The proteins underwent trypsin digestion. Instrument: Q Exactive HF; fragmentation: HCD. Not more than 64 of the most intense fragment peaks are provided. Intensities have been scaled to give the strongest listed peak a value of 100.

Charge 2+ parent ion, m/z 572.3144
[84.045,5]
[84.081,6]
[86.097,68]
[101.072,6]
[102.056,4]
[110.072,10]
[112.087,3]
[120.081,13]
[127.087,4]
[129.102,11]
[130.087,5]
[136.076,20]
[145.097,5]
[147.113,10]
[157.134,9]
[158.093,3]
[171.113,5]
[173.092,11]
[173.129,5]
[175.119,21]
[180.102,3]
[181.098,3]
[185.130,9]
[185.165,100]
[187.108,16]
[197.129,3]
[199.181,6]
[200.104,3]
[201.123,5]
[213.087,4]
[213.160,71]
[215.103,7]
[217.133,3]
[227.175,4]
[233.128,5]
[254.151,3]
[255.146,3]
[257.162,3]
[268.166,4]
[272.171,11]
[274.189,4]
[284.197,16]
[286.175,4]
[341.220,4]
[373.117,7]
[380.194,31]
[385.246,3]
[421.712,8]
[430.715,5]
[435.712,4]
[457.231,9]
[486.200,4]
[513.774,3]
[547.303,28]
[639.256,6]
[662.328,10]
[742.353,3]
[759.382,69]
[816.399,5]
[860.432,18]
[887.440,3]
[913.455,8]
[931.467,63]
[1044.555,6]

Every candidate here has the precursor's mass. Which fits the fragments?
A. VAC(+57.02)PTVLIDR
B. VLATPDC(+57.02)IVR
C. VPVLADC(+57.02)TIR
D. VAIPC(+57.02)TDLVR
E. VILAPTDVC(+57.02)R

Option: B; peptide: VLATPDC(+57.02)IVR. Tally of matched b and y ions: 3 for A, 13 for B, 3 for C, 7 for D and 4 for E.

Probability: 99%
Ion assignments: 86.097 (Imm-L/I), 112.087 (Imm-R-NH3), 145.097 (internal-AT-CO), 157.134 (internal-LA-CO), 158.093 (y1-NH3+), 173.092 (internal-AT), 175.119 (y1+), 185.130 (internal-LA), 185.165 (a2+), 213.087 (internal-PD), 213.160 (b2+), 257.162 (y2-NH3+), 268.166 (internal-LAT-H2O), 274.189 (y2+), 284.197 (b3+), 286.175 (internal-LAT), 373.117 (internal-PDC(+57.02)), 380.194 (y6++), 385.246 (b4+), 421.712 (y7-H2O++), 430.715 (y7++), 457.231 (y8-H2O++), 486.200 (internal-PDC(+57.02)I), 513.774 (y9-H2O++), 547.303 (y4+), 662.328 (y5+), 742.353 (y6-NH3+), 759.382 (y6+), 860.432 (y7+), 913.455 (y8-H2O+), 931.467 (y8+), 1044.555 (y9+)